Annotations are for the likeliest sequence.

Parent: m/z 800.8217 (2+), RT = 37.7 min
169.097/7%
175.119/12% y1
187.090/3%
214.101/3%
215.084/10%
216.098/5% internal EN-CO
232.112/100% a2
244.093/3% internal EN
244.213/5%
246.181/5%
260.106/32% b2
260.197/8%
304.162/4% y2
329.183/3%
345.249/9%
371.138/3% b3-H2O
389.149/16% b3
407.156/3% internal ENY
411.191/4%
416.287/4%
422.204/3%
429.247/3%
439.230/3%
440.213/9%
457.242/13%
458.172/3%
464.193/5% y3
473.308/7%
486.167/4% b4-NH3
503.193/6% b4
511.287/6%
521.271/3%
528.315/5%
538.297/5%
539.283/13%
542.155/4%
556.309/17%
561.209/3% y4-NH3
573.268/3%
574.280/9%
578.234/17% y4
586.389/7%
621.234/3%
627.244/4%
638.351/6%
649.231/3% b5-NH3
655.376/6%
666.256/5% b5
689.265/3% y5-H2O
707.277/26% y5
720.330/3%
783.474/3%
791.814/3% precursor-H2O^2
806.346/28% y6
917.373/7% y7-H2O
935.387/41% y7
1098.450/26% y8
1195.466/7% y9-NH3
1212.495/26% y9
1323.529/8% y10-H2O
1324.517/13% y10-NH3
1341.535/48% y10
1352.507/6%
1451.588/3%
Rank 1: C[+57.0215]VENYEVENC[+57.0215]ER [firm]
Monoisotopic mass: 1599.6294 Da | Mass error: -0.3 ppm | Cleavages seen: 10 of 11 | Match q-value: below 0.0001 | Order not shown by the fragments: C1-V2

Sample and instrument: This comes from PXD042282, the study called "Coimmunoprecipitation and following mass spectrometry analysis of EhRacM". The sample was obtained from Entamoeba histolytica HM-1:IMSS. Sample conditions: strain: HM-1:IMSS; material: trophozoites; genotype: HA-EhRacM overexpression; treatment: DSP crosslinking; medium: BIS medium; extract: anti-HA co-immunoprecipitation eluate. Protein digestion was performed with trypsin. Data acquired on Orbitrap Fusion Lumos.